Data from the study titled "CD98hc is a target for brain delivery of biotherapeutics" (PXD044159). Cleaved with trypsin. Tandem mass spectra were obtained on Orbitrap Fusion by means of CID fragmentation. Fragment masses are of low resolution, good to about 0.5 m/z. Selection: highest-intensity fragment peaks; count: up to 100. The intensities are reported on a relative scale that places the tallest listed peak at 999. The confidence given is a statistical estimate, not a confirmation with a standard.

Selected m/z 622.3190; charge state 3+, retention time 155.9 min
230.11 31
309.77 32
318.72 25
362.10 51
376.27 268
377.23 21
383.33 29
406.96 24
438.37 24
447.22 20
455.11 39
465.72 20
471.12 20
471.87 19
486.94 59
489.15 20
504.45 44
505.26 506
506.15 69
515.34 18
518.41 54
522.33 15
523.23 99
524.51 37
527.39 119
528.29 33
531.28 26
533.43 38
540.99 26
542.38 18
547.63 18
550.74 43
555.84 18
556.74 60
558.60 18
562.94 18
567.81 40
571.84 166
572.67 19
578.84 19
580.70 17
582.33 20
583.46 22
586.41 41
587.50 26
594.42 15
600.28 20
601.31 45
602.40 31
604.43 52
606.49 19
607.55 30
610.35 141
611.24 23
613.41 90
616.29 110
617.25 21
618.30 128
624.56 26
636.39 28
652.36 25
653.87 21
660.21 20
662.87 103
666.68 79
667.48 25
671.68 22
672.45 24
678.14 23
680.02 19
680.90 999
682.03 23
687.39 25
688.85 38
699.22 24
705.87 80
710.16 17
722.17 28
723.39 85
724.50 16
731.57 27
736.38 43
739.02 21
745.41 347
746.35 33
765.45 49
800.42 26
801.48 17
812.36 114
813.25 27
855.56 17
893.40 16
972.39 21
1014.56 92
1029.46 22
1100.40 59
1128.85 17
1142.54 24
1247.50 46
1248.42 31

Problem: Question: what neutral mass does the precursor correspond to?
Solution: The expression (m/z − 1.00728) × 3 evaluates to 1863.935 Da.

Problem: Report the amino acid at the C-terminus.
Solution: K (lysine).

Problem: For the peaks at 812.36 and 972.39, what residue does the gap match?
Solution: The spacing of 160.03 matches cysteine (C) with carbamidomethylation, whose residue mass is 160.03.

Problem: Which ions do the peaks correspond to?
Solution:
376.27,y1
377.23,y1 13C
455.11,b3
505.26,y2
506.15,y2 13C
527.39,y6²⁺
550.74,b8²⁺
601.31,y3-NH3
616.29,prec-H2O³⁺
618.30,y3
680.90,b10²⁺
699.22,b5
705.87,y9²⁺
745.41,b11²⁺
765.45,y4
812.36,b6
813.25,b6 13C
972.39,b7
1100.40,b8
1247.50,b9
1248.42,b9 13C

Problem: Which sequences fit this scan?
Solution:
#1 HMWPFIC[Carbamidomethyl]QFIEK[TMT6plex] [99%]